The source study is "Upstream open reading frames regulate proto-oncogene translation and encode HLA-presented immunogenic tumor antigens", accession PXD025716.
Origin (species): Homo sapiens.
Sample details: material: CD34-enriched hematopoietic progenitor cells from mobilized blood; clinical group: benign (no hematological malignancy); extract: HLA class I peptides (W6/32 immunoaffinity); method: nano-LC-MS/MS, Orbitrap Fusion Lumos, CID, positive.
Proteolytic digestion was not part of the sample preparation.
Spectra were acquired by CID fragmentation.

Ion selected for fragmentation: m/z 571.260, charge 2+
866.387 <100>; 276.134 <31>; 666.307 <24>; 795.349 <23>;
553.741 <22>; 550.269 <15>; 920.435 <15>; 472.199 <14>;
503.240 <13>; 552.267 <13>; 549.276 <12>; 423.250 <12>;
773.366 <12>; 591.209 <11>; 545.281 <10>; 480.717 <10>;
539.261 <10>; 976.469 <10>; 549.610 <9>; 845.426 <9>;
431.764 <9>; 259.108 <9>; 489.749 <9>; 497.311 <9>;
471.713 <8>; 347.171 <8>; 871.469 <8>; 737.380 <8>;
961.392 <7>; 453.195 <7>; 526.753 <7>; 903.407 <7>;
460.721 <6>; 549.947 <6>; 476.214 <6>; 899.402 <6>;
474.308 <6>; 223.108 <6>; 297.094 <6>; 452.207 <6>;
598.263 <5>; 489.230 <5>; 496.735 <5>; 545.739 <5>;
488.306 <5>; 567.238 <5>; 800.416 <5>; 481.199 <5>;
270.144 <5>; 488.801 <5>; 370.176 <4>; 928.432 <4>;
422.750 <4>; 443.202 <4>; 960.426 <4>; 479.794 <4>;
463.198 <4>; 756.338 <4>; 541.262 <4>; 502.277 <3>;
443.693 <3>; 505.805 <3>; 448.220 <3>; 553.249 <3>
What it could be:
- FQAEVNRMM[Oxidation]	likely
- FQAEVNRM[Oxidation]M	unlikely
The doubt is over which residue is modified.
Protein: Endoplasmin (HSP90B1, P14625); Organism: Homo sapiens
Fragment assignments for the first candidate: 297.094 = y2 +MM[Oxidation], 453.195 = y3 +R, 567.238 = y4 +N, 666.307 = y5 +V, 795.349 = y6 +E, 866.387 = y7 +A, 276.134 = b2 +FQ, 347.171 = b3 +A, 476.214 = b4 +E, 845.426 = b7 +VNR, 976.469 = b8 +M, 503.240 = y4-CH4SO, 259.108 = b2-NH3, 448.220 = a4, 539.261 = precursor-CH4SO²⁺